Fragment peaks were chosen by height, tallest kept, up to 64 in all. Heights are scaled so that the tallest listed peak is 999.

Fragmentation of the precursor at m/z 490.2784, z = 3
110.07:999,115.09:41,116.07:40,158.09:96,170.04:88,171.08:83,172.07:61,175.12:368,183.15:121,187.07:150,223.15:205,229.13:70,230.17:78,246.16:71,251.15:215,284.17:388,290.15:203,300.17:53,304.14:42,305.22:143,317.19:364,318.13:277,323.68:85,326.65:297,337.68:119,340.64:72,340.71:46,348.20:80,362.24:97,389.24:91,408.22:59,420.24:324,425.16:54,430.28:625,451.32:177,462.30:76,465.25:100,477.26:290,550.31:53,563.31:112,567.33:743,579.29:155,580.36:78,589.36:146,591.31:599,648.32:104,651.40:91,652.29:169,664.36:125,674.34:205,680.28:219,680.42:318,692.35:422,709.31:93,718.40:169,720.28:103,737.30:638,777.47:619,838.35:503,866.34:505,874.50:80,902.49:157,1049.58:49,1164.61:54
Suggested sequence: (+304.21)-N(+0.98)GNTPLHIAAR - very high
Monoisotopic mass: 1467.8119 Da
Precursor mass error: +1.0 ppm
Bonds covered: 10 of 10
Source protein: Serine/threonine-protein phosphatase 6 regulatory ankyrin repeat subunit A (ANKRD28, O15084)
Residues: 338-348
Taxon: Homo sapiens
Order not shown by the fragments: none
Explained peaks: 175.12: y1, 246.16: y2, 317.19: y3, 430.28: y4, 567.33: y5, 284.17: y5^2, 680.42: y6, 340.71: y6^2, 777.47: y7, 389.24: y7^2, 1049.58: y10, 420.24: b1, 477.26: b2, 591.31: b3, 692.35: b4, 902.49: b6, 158.09: y1-NH3, 229.13: y2-NH3, 300.17: y3-NH3, 550.31: y5-NH3, 674.34: b4-H2O, 563.31: a3, 664.36: a4, 874.50: a6, 172.07: int(GN), 223.15: int(LH-CO), 251.15: int(LH), 348.20: int(PLH), 110.07: H immonium, 305.22: intact tag

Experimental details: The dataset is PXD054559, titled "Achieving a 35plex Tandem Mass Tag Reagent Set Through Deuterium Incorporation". Origin (species): Homo sapiens. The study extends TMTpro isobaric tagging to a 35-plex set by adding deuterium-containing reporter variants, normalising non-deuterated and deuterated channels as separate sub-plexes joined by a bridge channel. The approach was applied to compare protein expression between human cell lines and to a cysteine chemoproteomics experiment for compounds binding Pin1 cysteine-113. Sample conditions: material: cells. Proteins were cut into peptides with trypsin. How were the ions fragmented? By HCD.